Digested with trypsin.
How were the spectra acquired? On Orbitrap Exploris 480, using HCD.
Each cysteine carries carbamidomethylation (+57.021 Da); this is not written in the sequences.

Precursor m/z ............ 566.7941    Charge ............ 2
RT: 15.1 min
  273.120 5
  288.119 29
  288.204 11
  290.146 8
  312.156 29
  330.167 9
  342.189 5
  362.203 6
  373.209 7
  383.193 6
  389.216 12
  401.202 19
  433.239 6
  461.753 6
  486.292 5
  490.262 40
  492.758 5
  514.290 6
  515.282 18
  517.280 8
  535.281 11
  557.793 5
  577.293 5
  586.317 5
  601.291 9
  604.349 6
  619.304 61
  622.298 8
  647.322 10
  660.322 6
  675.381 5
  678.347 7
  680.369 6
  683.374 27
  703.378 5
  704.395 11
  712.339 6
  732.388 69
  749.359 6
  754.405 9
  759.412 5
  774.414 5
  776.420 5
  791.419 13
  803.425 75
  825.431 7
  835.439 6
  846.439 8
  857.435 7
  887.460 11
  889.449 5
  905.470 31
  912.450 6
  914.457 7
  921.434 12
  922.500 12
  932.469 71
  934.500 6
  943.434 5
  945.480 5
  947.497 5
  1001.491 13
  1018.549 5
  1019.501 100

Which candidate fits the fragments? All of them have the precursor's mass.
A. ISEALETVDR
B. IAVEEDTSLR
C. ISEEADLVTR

A, sequence ISEALETVDR. Match counts for b and y ions: 11 for A, 2 for B and 5 for C.

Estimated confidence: 99%
Fragment annotation: y2-NH3 = 273.12, int. SEA = 288.12, y2 = 290.15, b3-H2O = 312.16, b3 = 330.17, a4 = 373.21, b4-H2O = 383.19, y3 = 389.22, b4 = 401.20, a5 = 486.29, y4 = 490.26, b5 = 514.29, precursor-H2O++ = 557.79, y5-H2O = 601.29, y5 = 619.30, y6 = 732.39, y7 = 803.43, b8-H2O = 825.43, y8-H2O = 914.46, y8 = 932.47, y9-H2O = 1001.49, y9 = 1019.50
Likely interfering peptide: LLNSGTLAGTGK [z=2] - y4 = 362.20, y5 = 433.24, b6 = 586.32, y8 = 704.40, y10 = 905.47, y11 = 1018.55